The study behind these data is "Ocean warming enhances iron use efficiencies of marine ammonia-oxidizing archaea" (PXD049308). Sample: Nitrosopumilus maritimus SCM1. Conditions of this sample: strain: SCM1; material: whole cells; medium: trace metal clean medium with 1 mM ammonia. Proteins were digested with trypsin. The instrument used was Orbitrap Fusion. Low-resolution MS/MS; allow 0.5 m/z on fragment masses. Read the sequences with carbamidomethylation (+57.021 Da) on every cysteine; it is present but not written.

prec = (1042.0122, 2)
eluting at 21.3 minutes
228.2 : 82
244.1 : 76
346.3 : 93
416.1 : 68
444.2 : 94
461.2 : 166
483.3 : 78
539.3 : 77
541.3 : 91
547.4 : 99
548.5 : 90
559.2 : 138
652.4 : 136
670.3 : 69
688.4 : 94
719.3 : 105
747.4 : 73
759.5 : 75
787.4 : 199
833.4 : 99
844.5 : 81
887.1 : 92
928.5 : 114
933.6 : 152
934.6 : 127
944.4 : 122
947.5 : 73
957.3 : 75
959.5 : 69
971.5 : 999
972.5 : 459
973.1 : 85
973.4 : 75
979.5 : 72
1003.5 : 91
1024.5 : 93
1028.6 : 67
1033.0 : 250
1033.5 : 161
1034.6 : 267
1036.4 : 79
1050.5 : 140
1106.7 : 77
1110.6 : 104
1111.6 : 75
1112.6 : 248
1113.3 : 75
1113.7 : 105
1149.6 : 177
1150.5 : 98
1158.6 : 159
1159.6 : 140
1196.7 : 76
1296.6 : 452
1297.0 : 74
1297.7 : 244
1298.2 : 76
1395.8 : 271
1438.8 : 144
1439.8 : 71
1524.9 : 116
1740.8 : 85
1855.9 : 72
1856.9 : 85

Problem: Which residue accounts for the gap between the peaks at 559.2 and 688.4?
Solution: A residue mass of 129.0, that of glutamate (E), matches the observed gap of 129.2.

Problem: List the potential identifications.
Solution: VKDSEEVFDTTLEEDAKK
Assignment confidence: confident, 99%

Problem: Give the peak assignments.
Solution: 228.2: b2, 346.3: y3, 444.2: y4-NH3, 461.2: y4, 541.3: b5-H2O, 559.2: b5, 670.3: b6-H2O, 688.4: b6, 719.3: y6, 747.4: b13++, 759.5: a7, 787.4: b7, 928.5: y16++, 933.6: y8, 1033.0: precursor-H2O++, 1034.6: y9, 1149.6: y10, 1296.6: y11, 1395.8: y12, 1524.9: y13, 1740.8: y15, 1855.9: y16, 1856.9: y16 isotope